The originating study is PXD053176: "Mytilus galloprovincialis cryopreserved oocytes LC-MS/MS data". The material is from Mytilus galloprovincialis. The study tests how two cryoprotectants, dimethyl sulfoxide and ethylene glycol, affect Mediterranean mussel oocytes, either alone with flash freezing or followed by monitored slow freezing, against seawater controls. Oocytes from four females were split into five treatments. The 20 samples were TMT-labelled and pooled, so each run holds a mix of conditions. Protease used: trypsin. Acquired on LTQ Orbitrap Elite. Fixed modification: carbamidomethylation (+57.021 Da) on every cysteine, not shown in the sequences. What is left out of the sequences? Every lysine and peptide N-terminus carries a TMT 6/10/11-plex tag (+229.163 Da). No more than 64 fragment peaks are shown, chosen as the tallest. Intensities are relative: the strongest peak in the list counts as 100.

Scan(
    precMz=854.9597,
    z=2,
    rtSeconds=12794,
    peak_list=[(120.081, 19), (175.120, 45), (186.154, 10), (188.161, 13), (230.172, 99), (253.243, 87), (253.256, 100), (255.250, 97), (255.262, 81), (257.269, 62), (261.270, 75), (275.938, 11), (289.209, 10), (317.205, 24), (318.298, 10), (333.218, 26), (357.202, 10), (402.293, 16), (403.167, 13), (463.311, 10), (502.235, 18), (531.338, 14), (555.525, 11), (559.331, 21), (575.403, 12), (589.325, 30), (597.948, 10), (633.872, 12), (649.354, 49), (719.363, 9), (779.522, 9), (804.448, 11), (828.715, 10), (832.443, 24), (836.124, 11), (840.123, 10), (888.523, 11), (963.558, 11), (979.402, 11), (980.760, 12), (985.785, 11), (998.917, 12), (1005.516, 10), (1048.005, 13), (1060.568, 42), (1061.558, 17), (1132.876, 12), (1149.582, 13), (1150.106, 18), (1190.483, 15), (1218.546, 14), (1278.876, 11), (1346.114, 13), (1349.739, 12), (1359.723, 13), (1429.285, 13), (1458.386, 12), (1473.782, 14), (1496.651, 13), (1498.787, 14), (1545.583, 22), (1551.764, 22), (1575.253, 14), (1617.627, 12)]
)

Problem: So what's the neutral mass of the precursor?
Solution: It is 1707.905 Da, since (m/z − 1.00728) × 2 gives that value.

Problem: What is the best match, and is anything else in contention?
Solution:
1. SIECLLDMVMLR [confident]

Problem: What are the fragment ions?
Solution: 175.120 [y1]; 230.172 [whole tag]; 289.209 [a1]; 317.205 [b1]; 402.293 [a2]; 531.338 [a3]; 559.331 [b3]; 649.354 [y5]; 719.363 [b4]; 804.448 [a5]; 832.443 [b5]; 1060.568 [b7]

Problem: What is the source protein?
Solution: Uncharacterized protein (MGAL_10B017092, A0A8B6GPT4), residues 104 to 115.

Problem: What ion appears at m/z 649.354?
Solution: It is y5 at m/z 649.354: the last 5 residues (MVMLR), charge 1+.